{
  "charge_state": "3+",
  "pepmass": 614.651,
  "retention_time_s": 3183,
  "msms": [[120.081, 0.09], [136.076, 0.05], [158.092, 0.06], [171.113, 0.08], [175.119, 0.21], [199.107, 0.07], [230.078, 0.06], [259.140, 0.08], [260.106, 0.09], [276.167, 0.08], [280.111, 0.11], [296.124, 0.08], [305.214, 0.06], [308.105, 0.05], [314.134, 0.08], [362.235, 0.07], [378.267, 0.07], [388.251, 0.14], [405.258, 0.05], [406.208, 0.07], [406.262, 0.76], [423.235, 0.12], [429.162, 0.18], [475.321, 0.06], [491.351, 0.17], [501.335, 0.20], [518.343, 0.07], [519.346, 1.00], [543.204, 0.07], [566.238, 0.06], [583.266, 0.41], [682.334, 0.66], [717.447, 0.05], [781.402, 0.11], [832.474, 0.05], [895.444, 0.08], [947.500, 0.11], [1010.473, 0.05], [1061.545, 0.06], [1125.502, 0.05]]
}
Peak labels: 175.12 is y1 +R, 276.17 is y2 +T, 423.24 is y3 +F, 583.27 is y4 +C(cam), 682.33 is y5 +V, 781.40 is y6 +V, 895.44 is y7 +N, 1010.47 is y8 +D, 1125.50 is y9 +D, 406.26 is b1 +(tmtpro)-T, 519.35 is b2 +I, 717.45 is b4 +PT, 832.47 is b5 +D, 947.50 is b6 +D, 1061.55 is b7 +N, 158.09 is y1-17, 259.14 is y2-17, 406.21 is y3-17, 566.24 is y4-17, 501.34 is b2-18, 378.27 is a1, 491.35 is a2, 171.11 is PT-28 internal, 199.11 is PT internal, 230.08 is DN internal, 260.11 is VC(cam) internal, 280.11 is C(cam)F-28 internal, 296.12 is PTD-18 internal, 308.11 is C(cam)F internal, 314.13 is PTD internal, 429.16 is PTDD internal, 543.20 is PTDDN internal, 120.08 is immonium F, 305.21 is whole tag
Proposed peptide: (tmtpro)-TIPTDDNVVC(cam)FTR
Conf.: 0.99
Theoretical neutral mass: 1840.9314 Da
Bond coverage: 11 of 12
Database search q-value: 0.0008
Measured neutral mass: 1840.931 Da

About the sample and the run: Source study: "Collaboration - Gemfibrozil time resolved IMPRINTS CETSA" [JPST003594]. The sample is from Homo sapiens. The digesting enzyme was trypsin. Spectra were recorded on Q Exactive using HCD fragmentation.